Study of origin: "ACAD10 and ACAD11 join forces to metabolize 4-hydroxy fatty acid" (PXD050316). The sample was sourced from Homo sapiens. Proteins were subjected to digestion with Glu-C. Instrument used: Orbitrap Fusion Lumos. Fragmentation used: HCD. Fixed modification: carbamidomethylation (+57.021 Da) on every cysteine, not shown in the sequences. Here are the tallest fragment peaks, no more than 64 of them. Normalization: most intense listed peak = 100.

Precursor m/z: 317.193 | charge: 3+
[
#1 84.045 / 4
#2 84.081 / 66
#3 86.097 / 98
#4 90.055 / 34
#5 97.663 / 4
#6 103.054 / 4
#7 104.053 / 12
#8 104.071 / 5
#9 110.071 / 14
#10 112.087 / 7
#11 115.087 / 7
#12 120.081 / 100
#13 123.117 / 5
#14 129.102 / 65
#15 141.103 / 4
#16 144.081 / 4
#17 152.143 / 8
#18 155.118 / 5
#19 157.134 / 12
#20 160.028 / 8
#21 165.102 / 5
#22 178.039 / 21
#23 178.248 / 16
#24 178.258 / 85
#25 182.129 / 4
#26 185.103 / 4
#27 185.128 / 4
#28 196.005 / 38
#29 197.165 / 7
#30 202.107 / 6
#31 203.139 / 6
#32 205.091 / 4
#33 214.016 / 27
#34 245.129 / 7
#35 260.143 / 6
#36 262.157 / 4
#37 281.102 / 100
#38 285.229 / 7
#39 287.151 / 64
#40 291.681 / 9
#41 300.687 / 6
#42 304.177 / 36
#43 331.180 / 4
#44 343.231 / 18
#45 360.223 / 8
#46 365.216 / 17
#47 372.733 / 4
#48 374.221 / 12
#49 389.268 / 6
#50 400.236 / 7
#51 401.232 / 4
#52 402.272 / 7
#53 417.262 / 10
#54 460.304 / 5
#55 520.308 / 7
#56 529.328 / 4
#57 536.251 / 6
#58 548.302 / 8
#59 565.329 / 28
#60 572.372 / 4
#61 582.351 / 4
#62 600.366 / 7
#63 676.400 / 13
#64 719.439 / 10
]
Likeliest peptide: FRIMKALA 0.99
Modified residues: none | Molecular formula: C44H76N12O9S | Theoretical neutral mass: 948.5579 Da | Bond coverage: 6 of 7 | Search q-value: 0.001 | Species: Homo sapiens | Neutral mass: 948.557 Da | Residues the ladder does not order: F1-R2
Identified fragments:
mz,ion
90.055,y1
203.139,y2
402.272,y4
304.177,b2
417.262,b3
548.302,b4
676.400,b5
374.221,b6++
185.128,y2-H2O
287.151,b2-NH3
144.081,b2-NH3++
400.236,b3-NH3
365.216,b6-H2O++
389.268,a3
520.308,a4
331.180,MKA internal
401.232,RIM internal
529.328,RIMK internal
84.081,imm. K-NH3
86.097,imm. L/I
104.053,imm. M
112.087,imm. R-NH3
120.081,imm. F